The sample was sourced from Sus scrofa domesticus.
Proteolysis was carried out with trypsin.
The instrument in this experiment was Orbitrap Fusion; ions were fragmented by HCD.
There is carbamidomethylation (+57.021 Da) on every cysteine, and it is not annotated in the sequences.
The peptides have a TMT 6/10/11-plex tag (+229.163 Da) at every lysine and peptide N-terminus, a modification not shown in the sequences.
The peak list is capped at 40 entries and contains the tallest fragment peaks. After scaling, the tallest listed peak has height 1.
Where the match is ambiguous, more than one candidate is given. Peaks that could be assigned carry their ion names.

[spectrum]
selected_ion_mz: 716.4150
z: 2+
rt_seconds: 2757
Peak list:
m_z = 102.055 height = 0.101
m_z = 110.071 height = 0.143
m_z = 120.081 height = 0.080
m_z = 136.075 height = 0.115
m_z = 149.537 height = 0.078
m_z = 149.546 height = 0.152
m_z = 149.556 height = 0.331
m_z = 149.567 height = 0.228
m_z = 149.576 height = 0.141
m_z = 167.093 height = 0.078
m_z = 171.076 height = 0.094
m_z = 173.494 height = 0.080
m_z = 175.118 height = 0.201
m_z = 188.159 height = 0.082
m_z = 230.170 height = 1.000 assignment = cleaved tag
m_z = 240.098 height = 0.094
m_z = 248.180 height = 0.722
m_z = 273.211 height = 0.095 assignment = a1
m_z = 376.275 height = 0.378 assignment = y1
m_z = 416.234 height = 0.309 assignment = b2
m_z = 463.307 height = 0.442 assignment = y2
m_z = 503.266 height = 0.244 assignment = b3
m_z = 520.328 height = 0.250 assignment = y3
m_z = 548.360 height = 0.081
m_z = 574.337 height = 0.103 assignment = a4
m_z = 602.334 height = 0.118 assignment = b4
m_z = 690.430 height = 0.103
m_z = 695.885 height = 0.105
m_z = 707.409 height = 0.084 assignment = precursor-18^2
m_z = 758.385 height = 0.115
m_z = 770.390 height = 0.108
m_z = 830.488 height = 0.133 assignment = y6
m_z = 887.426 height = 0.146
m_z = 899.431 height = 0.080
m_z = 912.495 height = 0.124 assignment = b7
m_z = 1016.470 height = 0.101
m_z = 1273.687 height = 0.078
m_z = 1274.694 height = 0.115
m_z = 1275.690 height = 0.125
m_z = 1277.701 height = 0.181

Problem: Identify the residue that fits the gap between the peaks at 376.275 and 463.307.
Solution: Here the gap is 87.032, a match for serine (S) with its residue mass of 87.032.

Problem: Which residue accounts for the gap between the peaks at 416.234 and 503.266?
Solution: Gap 87.032: serine (S), residue mass 87.032.

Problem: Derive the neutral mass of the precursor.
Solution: 1430.815 Da. Working: subtract the proton mass 1.00728 from the m/z, then multiply by 2.

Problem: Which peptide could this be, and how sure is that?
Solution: ADSVNPVGSK, probability 99%

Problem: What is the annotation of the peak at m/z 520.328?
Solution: It is y3 at m/z 520.328: the last 3 residues (GSK), charge 1+.

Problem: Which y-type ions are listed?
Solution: y1, y2, y3 and y6.

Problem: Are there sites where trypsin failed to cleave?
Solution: None.